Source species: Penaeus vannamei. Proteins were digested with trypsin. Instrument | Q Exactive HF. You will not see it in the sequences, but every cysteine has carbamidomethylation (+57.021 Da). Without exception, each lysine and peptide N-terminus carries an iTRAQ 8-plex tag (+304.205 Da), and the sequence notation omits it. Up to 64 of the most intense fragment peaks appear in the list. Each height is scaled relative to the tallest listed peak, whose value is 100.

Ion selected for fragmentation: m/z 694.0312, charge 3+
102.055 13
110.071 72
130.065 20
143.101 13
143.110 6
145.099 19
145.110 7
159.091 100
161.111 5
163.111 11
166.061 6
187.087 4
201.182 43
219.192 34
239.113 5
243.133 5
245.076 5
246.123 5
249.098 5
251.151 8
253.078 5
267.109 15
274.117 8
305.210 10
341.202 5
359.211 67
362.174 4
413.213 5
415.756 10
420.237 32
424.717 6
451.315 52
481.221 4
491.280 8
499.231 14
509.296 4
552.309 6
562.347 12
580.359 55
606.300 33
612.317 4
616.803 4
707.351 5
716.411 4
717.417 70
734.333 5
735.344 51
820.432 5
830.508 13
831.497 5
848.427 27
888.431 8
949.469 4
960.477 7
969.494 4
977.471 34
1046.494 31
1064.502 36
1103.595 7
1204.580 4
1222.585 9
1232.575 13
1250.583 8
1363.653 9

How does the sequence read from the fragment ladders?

The precursor's neutral mass is 2079.072 Da, given m/z 694.0312 and charge 3+.

y series, C-terminal end first, starting from the mass of water plus a proton (19.018):
y1 451.315: +432.297 = K(+304.21)
y2 580.359: +129.044 = E
y3 717.417: +137.058 = H
y4 830.508: +113.091 = L/I
Between the last y ion and the whole peptide (MH+): 1249.57 = a gap (residues unknown)

b ladder as read from the N-terminus, with a proton (1.007) as the base:
b1 420.237: +419.230 = D with the terminal +304.21
b2 491.280: +71.043 = A
b3 606.300: +115.020 = D
b4 735.344: +129.044 = E
b5 848.427: +113.083 = L/I
b6 977.471: +129.044 = E
b7 1064.502: +87.031 = S
b8 1250.583: +186.081 = W
b9 1363.653: +113.070 = L/I
Subtract the last b ion from the whole peptide (MH+, less water): 698.42 = a gap (residues unknown)

The match is DADELESWIHEK (calculated mass 2079.073 Da). The mass differences alone cannot distinguish L from I.

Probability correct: 0.99
Annotation: imm(E) = 102.055, imm(H) = 110.071, imm(W) = 159.091, internal-HE-CO = 239.113, internal-EL = 243.133, internal-DE = 245.076, internal-SW-CO = 246.123, internal-HE-H2O = 249.098, internal-IH = 251.151, internal-HE = 267.109, internal-SW = 274.117, cleaved tag = 305.210, y3++ = 359.211, y4++ = 415.756, b1 = 420.237, y1 = 451.315, b2 = 491.280, y6++ = 552.309, y2-H2O = 562.347, y2 = 580.359, b3 = 606.300, a4 = 707.351, y3 = 717.417, b4 = 735.344, a5 = 820.432, y4 = 830.508, b5 = 848.427, a6 = 949.469, b6 = 977.471, b7-H2O = 1046.494, b7 = 1064.502, y6 = 1103.595, a8 = 1222.585, b8-H2O = 1232.575, b8 = 1250.583, b9 = 1363.653